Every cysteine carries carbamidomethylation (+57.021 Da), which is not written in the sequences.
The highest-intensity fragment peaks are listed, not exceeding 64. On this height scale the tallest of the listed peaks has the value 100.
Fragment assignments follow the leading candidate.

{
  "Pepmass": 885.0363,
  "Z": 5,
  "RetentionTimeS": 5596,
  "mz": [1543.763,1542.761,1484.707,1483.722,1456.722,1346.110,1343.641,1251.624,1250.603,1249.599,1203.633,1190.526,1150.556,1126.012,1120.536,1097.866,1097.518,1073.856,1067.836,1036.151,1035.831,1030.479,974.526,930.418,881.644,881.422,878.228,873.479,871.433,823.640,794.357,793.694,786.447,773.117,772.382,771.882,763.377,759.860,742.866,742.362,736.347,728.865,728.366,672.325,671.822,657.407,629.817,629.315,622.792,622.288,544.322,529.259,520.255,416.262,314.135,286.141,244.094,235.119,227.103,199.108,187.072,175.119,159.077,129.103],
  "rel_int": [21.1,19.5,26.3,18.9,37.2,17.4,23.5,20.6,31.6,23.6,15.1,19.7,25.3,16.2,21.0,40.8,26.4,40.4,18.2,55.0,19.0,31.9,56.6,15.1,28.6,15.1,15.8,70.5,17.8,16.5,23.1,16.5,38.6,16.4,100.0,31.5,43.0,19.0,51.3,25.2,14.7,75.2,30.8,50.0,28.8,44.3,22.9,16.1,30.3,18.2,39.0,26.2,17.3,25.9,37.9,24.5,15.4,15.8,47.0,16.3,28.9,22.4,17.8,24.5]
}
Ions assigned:
y1: 175.12
b2: 244.09
y3: 416.26
y4: 544.32
y5: 657.41
y6: 786.45
b20+++: 793.69
y7: 873.48
b8: 930.42
y8: 974.53
b27+++: 1035.83
y11: 1203.63
b23++: 1346.11
Assignment: DQKSQEVDSKSRECDQLSEELQAKQSALASATSELQQLR
Confidence: strong
Modified residues: only the fixed ones; Formula: C179H302N56O72S; Calculated monoisotopic mass: 4420.1412 Da; Matched intensity: 21%; Bond coverage: 13 of 38; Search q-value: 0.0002; Source protein: Kinesin-like protein (LOC113504608, A0A7E5WR31); Position in protein: 507-545; Measured neutral mass: 4420.145 Da

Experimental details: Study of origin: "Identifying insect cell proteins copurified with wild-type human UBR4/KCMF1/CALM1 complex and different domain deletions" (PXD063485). Species: Trichoplusia ni. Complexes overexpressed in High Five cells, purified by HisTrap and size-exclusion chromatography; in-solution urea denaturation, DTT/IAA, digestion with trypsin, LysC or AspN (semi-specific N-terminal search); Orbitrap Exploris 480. Conditions of this sample: strain: High Five cells; material: purified recombinant human UBR4/KCMF1/CALM1 complex with copurified insect proteins; extract: HisTrap affinity and size-exclusion purification. The sample was digested using Asp-N. Peptides were fragmented with HCD and the spectra were recorded on Orbitrap Exploris 480.